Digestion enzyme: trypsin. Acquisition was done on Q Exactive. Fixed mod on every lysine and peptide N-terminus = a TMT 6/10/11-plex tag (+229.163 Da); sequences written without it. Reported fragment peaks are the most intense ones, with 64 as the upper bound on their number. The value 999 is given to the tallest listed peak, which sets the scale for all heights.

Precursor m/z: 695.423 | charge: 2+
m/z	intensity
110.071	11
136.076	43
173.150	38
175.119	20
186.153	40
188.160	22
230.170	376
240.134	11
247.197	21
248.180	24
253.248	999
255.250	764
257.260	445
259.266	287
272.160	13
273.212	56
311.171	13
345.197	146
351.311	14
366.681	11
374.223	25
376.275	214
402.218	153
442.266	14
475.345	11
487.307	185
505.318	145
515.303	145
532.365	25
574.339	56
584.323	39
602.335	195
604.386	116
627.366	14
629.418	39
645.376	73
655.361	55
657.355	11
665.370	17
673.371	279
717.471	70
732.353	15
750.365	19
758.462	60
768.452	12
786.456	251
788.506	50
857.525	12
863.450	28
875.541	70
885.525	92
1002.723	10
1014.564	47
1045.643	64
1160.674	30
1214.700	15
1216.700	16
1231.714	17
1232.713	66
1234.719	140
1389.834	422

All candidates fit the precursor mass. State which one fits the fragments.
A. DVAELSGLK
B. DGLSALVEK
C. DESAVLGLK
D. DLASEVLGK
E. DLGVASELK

Answer: B
The b and y ion matches total 6 for A, 15 for B, 4 for C, 4 for D and 6 for E.

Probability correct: 99%
Ion assignments:
y1: 376.275
y2: 505.318
y3: 604.386
y4: 717.471
y5: 788.506
y6: 875.541
y8: 1045.643
b1: 345.197
b2: 402.218
b3: 515.303
b4: 602.335
b5: 673.371
b6: 786.456
b7: 885.525
b8: 1014.564
y6-H2O: 857.525
b4-H2O: 584.323
b5-H2O: 655.361
b6-H2O: 768.452
a2: 374.223
a3: 487.307
a4: 574.339
a5: 645.376
a6: 758.462
precursor: 1389.834
int(LSA): 272.160
whole tag: 230.170